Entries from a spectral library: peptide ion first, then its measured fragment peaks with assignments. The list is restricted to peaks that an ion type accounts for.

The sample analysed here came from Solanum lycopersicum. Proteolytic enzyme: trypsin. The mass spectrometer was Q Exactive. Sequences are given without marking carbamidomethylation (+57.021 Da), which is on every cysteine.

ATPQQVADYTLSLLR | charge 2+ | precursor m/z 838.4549
136.075   142 (immonium Y)
175.120   170 (y(1))
226.119   624 (int(PQ))
228.136   123 (int(QV))
354.177   473 (int(PQQ))
752.412   178 (y(13) 2+)
752.911   194 (y(13) 2+ isotope)
865.507   244 (y(7))
980.550   441 (y(8))
1051.574   999 (y(9))
1150.646   569 (y(10))
1261.681   231 (y(11)-NH3)
1278.711   640 (y(11))
Est. probability: 99%

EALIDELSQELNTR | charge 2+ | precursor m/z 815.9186
173.092   148 (a(2))
173.128   34 (int(LS-CO))
175.118   185 (y(1))
183.076   91 (b(2)-H2O)
183.112   33 (int(LS-H2O))
185.129   29 (int(AL))
199.181   128 (int(LI-CO))
201.087   631 (b(2))
201.124   54 (int(LS))
227.175   38 (int(LI))
229.119   25 (int(ID))
245.078   40 (int(DE))
276.166   31 (y(2))
296.161   118 (b(3)-H2O)
314.171   343 (b(3))
342.203   104 (int(LID))
358.162   149 (int(IDE))
390.210   126 (y(3))
471.241   29 (int(LIDE))
503.291   170 (y(4))
632.337   110 (y(5))
671.324   33 (b(6))
760.395   211 (y(6))
847.427   613 (y(7))
960.510   332 (y(8))
1089.553   314 (y(9))
1187.550   43 (y(10)-NH3)
1204.581   999 (y(10))
1317.661   263 (y(11))
Est. probability: 99%

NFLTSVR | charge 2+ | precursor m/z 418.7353
120.081   905 (immonium F)
158.092   73 (y(1)-NH3)
169.097   25 (int(SV-H2O))
175.119   337 (y(1))
187.108   61 (int(SV))
187.144   88 (int(LT-CO))
215.139   36 (int(LT))
234.124   820 (a(2))
245.092   58 (b(2)-NH3)
257.161   81 (y(2)-NH3)
262.119   156 (b(2))
274.186   34 (y(2))
344.195   62 (y(3)-NH3)
361.220   185 (y(3))
375.205   29 (b(3))
462.267   782 (y(4))
557.340   115 (y(5)-H2O)
575.351   999 (y(5))
Est. probability: 99%

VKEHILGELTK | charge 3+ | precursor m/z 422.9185
110.072   249 (immonium H)
129.102   999 (y(1)-H2O)
130.087   400 (y(1)-NH3)
147.113   658 (y(1))
248.162   263 (y(2))
300.157   110 (int(LGE))
361.246   56 (y(3))
455.772   169 (y(8) 2+)
494.273   231 (b(4))
547.306   290 (y(5))
584.340   122 (y(10) 2+)
660.390   301 (y(6))
773.474   126 (y(7))
906.518   47 (b(8))
Est. probability: 99%